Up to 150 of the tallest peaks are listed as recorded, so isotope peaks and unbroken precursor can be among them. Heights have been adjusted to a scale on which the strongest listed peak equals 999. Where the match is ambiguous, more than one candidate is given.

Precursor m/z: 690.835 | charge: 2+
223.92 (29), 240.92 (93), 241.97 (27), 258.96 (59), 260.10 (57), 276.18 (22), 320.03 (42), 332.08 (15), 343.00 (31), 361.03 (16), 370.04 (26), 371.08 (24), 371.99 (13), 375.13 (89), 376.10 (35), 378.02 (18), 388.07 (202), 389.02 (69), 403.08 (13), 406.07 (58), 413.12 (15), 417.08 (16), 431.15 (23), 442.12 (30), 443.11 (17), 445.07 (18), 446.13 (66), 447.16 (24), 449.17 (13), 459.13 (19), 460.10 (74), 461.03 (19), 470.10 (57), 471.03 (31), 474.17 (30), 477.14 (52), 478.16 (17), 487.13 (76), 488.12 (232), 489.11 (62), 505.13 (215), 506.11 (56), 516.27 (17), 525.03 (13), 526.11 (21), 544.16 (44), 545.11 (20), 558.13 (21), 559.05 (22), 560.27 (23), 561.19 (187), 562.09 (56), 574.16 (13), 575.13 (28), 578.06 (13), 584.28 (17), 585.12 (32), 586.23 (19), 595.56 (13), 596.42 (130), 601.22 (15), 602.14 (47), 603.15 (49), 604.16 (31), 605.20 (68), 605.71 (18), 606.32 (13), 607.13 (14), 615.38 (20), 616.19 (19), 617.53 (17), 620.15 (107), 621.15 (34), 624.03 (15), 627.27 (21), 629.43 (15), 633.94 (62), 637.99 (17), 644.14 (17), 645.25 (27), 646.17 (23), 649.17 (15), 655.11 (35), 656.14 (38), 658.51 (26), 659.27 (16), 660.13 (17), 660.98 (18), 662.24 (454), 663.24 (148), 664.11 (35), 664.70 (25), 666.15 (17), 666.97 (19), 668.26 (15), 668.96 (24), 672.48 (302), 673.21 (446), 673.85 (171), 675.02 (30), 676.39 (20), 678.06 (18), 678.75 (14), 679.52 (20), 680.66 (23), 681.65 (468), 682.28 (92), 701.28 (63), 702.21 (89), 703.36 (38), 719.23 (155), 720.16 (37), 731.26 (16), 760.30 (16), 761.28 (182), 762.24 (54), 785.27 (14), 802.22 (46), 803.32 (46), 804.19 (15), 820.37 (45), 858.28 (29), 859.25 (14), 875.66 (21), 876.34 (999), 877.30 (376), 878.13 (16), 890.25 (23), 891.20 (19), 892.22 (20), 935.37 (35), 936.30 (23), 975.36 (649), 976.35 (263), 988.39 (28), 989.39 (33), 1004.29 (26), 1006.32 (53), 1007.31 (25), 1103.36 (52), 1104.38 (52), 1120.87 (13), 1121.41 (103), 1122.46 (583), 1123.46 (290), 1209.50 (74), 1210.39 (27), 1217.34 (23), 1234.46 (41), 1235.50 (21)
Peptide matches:
1) NGSFVDVTDADLK: high
Formula: C59H93N15O23
Calculated monoisotopic mass: 1379.6569 Da
Bonds covered: 11 of 12
Annotation:
y2 260.10
y3 375.13
y4 446.13
y5 561.19
y6 662.24
y7 761.28
y8 876.34
y9 975.36
y10 1122.46
y11 1209.50
b3 258.96
b4 406.07
b5 505.13
b6 620.15
b7 719.23
b8 820.37
b9 935.37
b10 1006.32
b11 1121.41
b12 1234.46
y5-NH3 544.16
y6-NH3 645.25
y8-H2O 858.28
y11-H2O++ 596.42
b3-H2O 240.92
b4-H2O 388.07
b5-H2O 487.13
b5-NH3 488.12
b6-H2O 602.14
b6-NH3 603.15
b7-H2O 701.28
b7-NH3 702.21
b8-H2O 802.22
b8-NH3 803.32
b10-H2O 988.39
b10-NH3 989.39
b11-H2O 1103.36
b12-NH3 1217.34
a5 477.14
parent-H2O++ 681.65
y4 isotope 447.16
b5-NH3 isotope 489.11
b5 isotope 506.11
y5-NH3 isotope 545.11
y5 isotope 562.09
b6 isotope 621.15
y6 isotope 663.24
b7-NH3 isotope 703.36
b7 isotope 720.16
y7 isotope 762.24
b8-NH3 isotope 804.19
y8-H2O isotope 859.25
y8 isotope 877.30
b9 isotope 936.30
y9 isotope 976.35
b10 isotope 1007.31
y10 isotope 1123.46
y11 isotope 1210.39
b12 isotope 1235.50

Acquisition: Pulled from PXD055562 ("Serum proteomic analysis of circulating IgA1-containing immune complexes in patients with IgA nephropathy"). Recorded for this sample: organism: Homo sapiens; material: blood serum; extract: polymeric IgA1 fraction. Proteins were proteolysed with trypsin. The experiment used LTQ Orbitrap Velos as its mass spectrometer. MS2 resolution: low (0.5 m/z tolerance).